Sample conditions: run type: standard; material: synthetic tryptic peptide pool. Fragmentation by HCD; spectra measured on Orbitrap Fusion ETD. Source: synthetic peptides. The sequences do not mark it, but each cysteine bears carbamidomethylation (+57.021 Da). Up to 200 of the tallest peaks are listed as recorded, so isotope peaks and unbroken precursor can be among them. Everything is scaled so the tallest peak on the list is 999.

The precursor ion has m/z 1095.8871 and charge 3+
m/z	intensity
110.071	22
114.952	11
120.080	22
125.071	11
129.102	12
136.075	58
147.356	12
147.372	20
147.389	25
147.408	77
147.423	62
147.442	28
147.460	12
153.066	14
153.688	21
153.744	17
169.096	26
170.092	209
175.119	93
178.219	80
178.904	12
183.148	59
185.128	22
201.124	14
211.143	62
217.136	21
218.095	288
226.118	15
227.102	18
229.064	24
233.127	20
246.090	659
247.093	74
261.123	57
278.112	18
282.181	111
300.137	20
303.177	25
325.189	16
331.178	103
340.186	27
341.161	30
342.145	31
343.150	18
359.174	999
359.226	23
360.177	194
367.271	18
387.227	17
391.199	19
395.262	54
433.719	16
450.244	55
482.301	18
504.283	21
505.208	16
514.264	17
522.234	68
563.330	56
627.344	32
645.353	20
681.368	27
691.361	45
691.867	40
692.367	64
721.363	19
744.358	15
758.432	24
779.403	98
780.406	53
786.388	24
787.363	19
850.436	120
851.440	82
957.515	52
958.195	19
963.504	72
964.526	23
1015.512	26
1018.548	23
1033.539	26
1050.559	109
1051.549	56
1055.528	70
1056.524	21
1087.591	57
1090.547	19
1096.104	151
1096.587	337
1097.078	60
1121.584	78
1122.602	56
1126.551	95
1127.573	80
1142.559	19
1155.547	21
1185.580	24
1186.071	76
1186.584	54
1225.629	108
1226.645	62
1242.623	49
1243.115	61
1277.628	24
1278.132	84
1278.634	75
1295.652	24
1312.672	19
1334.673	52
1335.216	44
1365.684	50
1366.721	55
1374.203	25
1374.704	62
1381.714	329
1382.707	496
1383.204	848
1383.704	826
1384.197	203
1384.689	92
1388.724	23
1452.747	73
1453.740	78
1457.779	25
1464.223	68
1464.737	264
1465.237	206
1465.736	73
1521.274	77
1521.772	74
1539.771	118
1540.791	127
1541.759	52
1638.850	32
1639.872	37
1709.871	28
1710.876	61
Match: NMLYPLALSYLCHAVSAPYASLASELFQR
Conf.: near certain, 99%
Elemental formula: C150H229N37O42S2 | Mass error: +1.0 ppm | Backbone bonds with an ion: 20 of 28 | Neutral mass: 3284.639 Da | Order not fixed by the main ion series: N1-M2, P5-L6, A7-L8, S9-H13, P18-Y19
Fragment assignments:
110.07	immonium H
120.08	immonium F
136.08	immonium Y
169.10	AP internal
175.12	y1
183.15	PL-CO internal
185.13	LA internal
201.12	LS internal
211.14	PL internal
218.10	a2
229.06	b2-NH3
233.13	YP-CO internal
246.09	b2
247.09	b2 M+1
261.12	YP internal
282.18	PLA internal
303.18	y2
331.18	a3
341.16	b3-H2O
342.15	b3-NH3
359.17	b3
360.18	b3 M+1
395.26	PLAL internal
450.24	y3
482.30	PLALS internal
505.21	b4-NH3
522.23	b4
563.33	y4
645.35	PLALSY internal
691.36	y12++
691.87	y12++ M+1
692.37	y5
779.40	y6
780.41	y6 M+1
786.39	b7-NH3
850.44	y7
851.44	y7 M+1
963.50	y8
1033.54	y9-NH3
1050.56	y9
1051.55	y9 M+1
1121.58	y10
1122.60	y10 M+1
1185.58	y21++
1277.63	y23++
1374.20	y25-NH3++
1374.70	y25-NH3++ M+1
1381.71	y12
1382.71	y25++
1383.20	y25++ M+1
1383.70	y25++ M+2
1384.20	y25++ M+3
1452.75	y13
1453.74	y13 M+1
1464.22	y26++
1539.77	y14
1540.79	y14 M+1
1638.85	y15
1639.87	y15 M+1
1709.87	y16